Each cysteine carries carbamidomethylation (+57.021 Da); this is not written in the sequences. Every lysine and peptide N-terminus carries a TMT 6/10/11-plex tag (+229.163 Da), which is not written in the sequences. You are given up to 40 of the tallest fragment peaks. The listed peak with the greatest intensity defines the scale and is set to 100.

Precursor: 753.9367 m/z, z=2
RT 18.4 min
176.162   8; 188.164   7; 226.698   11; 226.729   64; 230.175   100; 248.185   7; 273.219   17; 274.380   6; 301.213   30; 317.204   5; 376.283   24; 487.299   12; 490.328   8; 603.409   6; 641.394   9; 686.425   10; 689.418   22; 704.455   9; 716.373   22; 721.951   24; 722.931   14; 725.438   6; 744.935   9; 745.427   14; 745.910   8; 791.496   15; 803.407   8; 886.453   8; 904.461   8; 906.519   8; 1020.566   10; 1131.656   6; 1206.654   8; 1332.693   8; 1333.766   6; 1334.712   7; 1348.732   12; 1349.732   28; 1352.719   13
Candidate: AWNDSTLNK
Match confidence: 0.99
Modified residues: only the fixed ones | Calculated mass: 1505.8244 Da | Error: +22.9 ppm | Share of listed intensity explained: 53% | Backbone bonds with an ion: 8 of 8 | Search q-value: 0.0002 | Measured neutral mass: 1505.859 Da | Order not fixed by the main ion series: none
Matched peaks:
176.162   8 ?; 188.164   7 ?; 226.698   11 ?; 226.729   64 ?; 230.175   100 tag ion; 248.185   7 ?; 273.219   17 a_1; 274.380   6 ?; 301.213   30 b_1; 317.204   5 ?; 376.283   24 y_1; 487.299   12 b_2; 490.328   8 y_2; 603.409   6 y_3; 641.394   9 ?; 686.425   10 ?; 689.418   22 ?; 704.455   9 y_4; 716.373   22 b_4; 721.951   24 ?; 722.931   14 ?; 725.438   6 ?; 744.935   9 p-H2O++; 745.427   14 p-NH3++; 745.910   8 ?; 791.496   15 y_5; 803.407   8 b_5; 886.453   8 b_6-H2O; 904.461   8 b_6; 906.519   8 y_6; 1020.566   10 y_7; 1131.656   6 ?; 1206.654   8 y_8; 1332.693   8 ?; 1333.766   6 ?; 1334.712   7 ?; 1348.732   12 ?; 1349.732   28 ?; 1352.719   13 ?

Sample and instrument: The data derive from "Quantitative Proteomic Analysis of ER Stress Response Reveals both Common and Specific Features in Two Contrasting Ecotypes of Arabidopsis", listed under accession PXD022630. Sample organism: Arabidopsis thaliana. The sample: material: whole seedlings. Digestion: trypsin. Recorded with HCD fragmentation (instrument: Q Exactive).